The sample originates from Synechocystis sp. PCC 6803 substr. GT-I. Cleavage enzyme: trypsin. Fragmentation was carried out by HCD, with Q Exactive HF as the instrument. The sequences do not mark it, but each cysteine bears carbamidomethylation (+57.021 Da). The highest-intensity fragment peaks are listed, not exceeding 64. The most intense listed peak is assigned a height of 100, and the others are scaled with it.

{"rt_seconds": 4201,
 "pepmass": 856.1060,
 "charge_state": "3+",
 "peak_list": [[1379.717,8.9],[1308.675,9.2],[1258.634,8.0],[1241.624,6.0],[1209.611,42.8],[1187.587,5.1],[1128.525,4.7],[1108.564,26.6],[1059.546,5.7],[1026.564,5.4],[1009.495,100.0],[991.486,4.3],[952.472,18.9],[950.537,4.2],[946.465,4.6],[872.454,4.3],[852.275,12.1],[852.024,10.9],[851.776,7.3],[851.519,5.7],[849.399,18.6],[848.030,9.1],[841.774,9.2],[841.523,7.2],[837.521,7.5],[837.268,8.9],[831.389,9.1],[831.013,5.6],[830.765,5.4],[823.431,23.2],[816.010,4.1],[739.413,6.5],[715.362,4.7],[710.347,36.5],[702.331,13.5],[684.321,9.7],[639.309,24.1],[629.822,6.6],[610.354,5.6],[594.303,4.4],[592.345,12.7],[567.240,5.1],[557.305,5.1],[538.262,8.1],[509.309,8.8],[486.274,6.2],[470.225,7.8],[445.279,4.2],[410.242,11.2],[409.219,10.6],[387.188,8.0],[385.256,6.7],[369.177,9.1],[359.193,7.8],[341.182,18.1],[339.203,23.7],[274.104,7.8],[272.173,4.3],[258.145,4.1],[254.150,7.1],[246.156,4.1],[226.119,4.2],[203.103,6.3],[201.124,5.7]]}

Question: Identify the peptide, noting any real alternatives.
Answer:
1) ESGITDVFPLQAVTVGEIATEYAR (confident)

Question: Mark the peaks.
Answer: 201.12 is internal-VT, 246.16 is y2, 258.15 is internal-SGI, 274.10 is b3, 339.20 is internal-PLQ, 359.19 is a4, 369.18 is b4-H2O, 387.19 is b4, 409.22 is y3, 410.24 is internal-PLQA, 470.23 is b5-H2O, 486.27 is internal-FPLQ, 509.31 is internal-PLQAV, 538.26 is y4, 610.35 is internal-PLQAVT, 639.31 is y5, 684.32 is b7-H2O, 702.33 is b7, 710.35 is y6, 823.43 is y7, 831.39 is b8-H2O, 849.40 is b8, 952.47 is y8, 991.49 is y9-H2O, 1009.50 is y9, 1108.56 is y10, 1187.59 is b11, 1209.61 is y11, 1258.63 is b12, 1308.68 is y12, 1379.72 is y13

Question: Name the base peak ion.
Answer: At m/z 1009.495 the ion is y9, which denotes the last 9 residues (GEIATEYAR), charge 1+.

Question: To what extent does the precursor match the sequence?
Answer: Taking 856.1060 as the calculated m/z, the error equals 0.0 ppm.